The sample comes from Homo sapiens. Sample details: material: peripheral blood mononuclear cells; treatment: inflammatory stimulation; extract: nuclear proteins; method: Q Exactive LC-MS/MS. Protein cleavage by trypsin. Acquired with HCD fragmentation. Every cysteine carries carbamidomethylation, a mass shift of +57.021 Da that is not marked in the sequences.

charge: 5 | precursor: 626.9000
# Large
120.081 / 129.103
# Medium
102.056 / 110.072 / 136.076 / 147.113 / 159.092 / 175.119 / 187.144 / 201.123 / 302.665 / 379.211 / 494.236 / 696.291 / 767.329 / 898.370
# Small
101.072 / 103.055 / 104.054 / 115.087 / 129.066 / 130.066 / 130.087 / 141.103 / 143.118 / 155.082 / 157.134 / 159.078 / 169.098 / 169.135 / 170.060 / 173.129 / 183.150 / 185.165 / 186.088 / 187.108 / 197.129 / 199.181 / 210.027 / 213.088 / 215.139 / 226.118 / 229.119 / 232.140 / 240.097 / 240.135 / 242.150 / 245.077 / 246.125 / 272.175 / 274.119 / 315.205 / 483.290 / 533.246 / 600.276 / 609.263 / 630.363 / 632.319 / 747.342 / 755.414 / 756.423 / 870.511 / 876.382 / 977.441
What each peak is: 175.119 [y1+] | 232.140 [y2+] | 379.211 [y3+] | 494.236 [y4+] | 609.263 [y5+] | 696.291 [y6+] | 767.329 [y7+] | 898.370 [y8+] | 533.246 [b4+] | 632.319 [b5+] | 747.342 [b6+] | 876.382 [b7+] | 977.441 [b8+] | 159.078 [int. AS] | 173.129 [int. IS-CO] | 187.144 [int. TI-CO] | 197.129 [int. TI-H2O] | 201.123 [int. IS] | 215.139 [int. TI] | 245.077 [int. DE] | 246.125 [int. SW-CO] | 274.119 [int. SW] | 102.056 [Imm-E] | 104.054 [Imm-M] | 120.081 [Imm-F] | 159.092 [Imm-W]
Best candidate: FNRDVDETISWIKEKEQ(+0.98)LMASDDFGR
Posterior probability: 85%
Other possibilities: FNRDVDETISWIKEKEQLMASDDFGR picked at isotope +1 15%
Modified residues: deamidation on Q17
Mass error: -2.5 ppm
Intensity explained: 55%
Bond coverage: 13 of 25
From protein: Spectrin alpha chain, non-erythrocytic 1 (SPTAN1, Q13813)
Protein's organism: Homo sapiens
Neutral mass: 3129.464 Da
Residues whose order the peaks leave open: F1-D4, I9-L18